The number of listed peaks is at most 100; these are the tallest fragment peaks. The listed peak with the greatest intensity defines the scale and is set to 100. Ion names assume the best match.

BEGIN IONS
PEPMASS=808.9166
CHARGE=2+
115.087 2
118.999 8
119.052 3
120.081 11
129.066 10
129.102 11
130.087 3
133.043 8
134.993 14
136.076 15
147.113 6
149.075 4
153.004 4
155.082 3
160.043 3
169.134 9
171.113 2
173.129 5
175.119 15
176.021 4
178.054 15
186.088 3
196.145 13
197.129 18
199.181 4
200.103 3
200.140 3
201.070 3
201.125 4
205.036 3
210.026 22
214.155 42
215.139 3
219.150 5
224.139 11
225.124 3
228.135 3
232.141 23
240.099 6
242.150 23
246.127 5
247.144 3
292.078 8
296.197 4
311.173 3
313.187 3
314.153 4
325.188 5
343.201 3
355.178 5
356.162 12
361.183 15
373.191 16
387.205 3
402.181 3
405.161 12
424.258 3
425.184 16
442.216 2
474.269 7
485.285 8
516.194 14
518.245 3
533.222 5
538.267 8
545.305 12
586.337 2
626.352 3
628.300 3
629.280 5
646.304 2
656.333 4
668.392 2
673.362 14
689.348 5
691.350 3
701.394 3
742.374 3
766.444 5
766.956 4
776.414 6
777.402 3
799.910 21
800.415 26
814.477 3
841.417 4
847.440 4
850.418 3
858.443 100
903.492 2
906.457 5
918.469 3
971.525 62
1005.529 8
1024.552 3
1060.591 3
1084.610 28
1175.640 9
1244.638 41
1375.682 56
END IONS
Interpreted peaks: 175.119 is y1+; 232.141 is y2+; 361.183 is y3+; 474.269 is y4+; 545.305 is y5+; 673.362 is y6+; 858.443 is y8+; 971.525 is y9+; 1084.610 is y10+; 1244.638 is y11+; 1375.682 is y12+; 242.150 is b2+; 373.191 is b3+; 533.222 is b4+; 646.304 is b5+; 656.333 is y6-NH3+; 841.417 is y8-NH3+; 224.139 is b2-H2O+; 225.124 is b2-NH3+; 355.178 is b3-H2O+; 356.162 is b3-NH3+; 516.194 is b4-NH3+; 628.300 is b5-H2O+; 629.280 is b5-NH3+; 214.155 is a2+; 799.910 is p-H2O++; 171.113 is int LG; 186.088 is int GQ; 200.103 is int QA; 292.078 is int MC(cam); 313.187 is int QAL; 387.205 is int C(cam)LL; 405.161 is int IMC(cam); 518.245 is int IMC(cam)L; 133.043 is imm C(cam); 800.415 is p-H2O++ M+1
Peptide candidates:
* QIMC(cam)LLGQQALEGR - 99%
Error: +0.8 ppm; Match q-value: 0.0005; Protein's organism: Saccharomyces cerevisiae; Measured neutral mass: 1615.819 Da; Stretches of unproven order: Q1-I2, G7-Q8

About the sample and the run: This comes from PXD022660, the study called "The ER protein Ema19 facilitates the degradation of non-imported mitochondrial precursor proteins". Species in the dataset: Chlamydomonas reinhardtii and Saccharomyces cerevisiae. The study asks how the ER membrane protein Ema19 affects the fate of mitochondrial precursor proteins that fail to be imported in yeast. Sample conditions: material: cell lysate; medium: full medium with 2% glucose; extract: GFP-Trap co-immunoprecipitation, on-bead tryptic digest. Digestion: trypsin. Acquisition instrument: Q Exactive HF. The peak lists were processed by MaxQuant, which moves fragments of known charge to their 1+ m/z.